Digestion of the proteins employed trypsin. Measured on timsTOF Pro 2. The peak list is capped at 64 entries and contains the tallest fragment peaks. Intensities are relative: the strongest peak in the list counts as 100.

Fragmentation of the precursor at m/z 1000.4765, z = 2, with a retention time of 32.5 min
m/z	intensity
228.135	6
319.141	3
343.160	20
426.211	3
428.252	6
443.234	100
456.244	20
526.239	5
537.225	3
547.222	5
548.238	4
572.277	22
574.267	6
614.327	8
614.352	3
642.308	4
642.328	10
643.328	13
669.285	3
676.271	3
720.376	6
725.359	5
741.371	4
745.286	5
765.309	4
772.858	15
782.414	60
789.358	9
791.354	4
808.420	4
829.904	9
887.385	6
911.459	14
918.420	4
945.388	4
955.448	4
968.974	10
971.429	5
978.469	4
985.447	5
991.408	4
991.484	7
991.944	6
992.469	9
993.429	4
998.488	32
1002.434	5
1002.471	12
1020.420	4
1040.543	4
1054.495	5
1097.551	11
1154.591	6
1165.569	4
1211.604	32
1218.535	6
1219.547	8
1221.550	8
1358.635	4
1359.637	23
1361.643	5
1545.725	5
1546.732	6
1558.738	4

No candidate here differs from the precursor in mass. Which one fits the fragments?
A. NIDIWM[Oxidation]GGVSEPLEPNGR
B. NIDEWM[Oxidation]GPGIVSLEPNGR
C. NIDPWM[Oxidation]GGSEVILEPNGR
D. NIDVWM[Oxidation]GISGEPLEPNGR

Best fit: A
Matching the b and y ions to the spectrum gives 17 for A, 4 for B, 6 for C and 8 for D.

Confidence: high, 99%
What each peak is: 443.234 is y4; 572.277 is y5; 782.414 is y7; 911.459 is y8; 998.488 is y9; 1097.551 is y10; 1154.591 is y11; 1211.604 is y12; 1358.635 is y13; 772.858 is y14++; 228.135 is b2; 343.160 is b3; 456.244 is b4; 642.328 is b5; 789.358 is b6; 1002.471 is b9; 1218.535 is b11; 426.211 is y4-NH3; 725.359 is b6-CH4SO; 985.447 is b9-NH3; 428.252 is a4; 614.327 is a5; 991.484 is p-H2O++; 1219.547 is b11 13C